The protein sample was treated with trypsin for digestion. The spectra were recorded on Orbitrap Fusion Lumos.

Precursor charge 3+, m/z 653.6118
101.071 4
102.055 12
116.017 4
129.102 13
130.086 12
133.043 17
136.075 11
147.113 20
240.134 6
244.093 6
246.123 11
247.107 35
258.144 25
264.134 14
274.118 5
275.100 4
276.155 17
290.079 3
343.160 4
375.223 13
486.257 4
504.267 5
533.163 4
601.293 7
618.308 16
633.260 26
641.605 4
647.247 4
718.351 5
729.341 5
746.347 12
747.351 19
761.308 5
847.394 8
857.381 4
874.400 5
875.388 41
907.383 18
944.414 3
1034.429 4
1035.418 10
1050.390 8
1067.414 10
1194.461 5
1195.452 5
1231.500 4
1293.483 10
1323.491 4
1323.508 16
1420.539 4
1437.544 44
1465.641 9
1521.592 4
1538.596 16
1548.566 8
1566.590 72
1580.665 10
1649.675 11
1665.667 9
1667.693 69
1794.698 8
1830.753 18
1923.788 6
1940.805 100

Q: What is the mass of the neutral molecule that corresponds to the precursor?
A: Computed: 1957.814 Da. Method: (m/z − 1.00728) × 3.

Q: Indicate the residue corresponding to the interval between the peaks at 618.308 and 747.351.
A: The match is glutamate (E): gap 129.043, residue mass 129.043.

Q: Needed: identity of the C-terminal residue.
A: K, that is, lysine.

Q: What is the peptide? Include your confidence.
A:
- QYSDRLEC[Carbamidomethyl]C[Carbamidomethyl]ENEVEK, probability 0.99

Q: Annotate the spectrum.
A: 101.071: a1 | 102.055: immonium E | 129.102: y1-H2O | 130.086: y1-NH3 | 133.043: immonium C(cam) | 136.075: immonium Y | 147.113: y1 | 244.093: int. EN | 258.144: y2-H2O | 264.134: a2 | 274.118: b2-H2O | 275.100: b2-NH3 | 276.155: y2 | 290.079: int. EC[Carbamidomethyl] | 343.160: int. NEV | 375.223: y3 | 486.257: y4-H2O | 504.267: y4 | 533.163: int. C[Carbamidomethyl]ENE | 618.308: y5 | 633.260: b5-NH3 | 729.341: y6-H2O | 746.347: b6-NH3 | 747.351: y6 | 874.400: b7-H2O | 875.388: b7-NH3 | 907.383: y7 | 1034.429: b8-H2O | 1035.418: b8-NH3 | 1050.390: y8-NH3 | 1067.414: y8 | 1194.461: b9-H2O | 1195.452: b9-NH3 | 1323.508: b10-H2O | 1437.544: b11-H2O | 1465.641: y11 | 1566.590: b12-H2O | 1580.665: y12 | 1649.675: y13-H2O | 1665.667: b13-H2O | 1667.693: y13 | 1794.698: b14-H2O | 1830.753: y14

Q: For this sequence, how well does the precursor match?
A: The theoretical value, m/z 653.6121, yields a relative error of -0.5 ppm.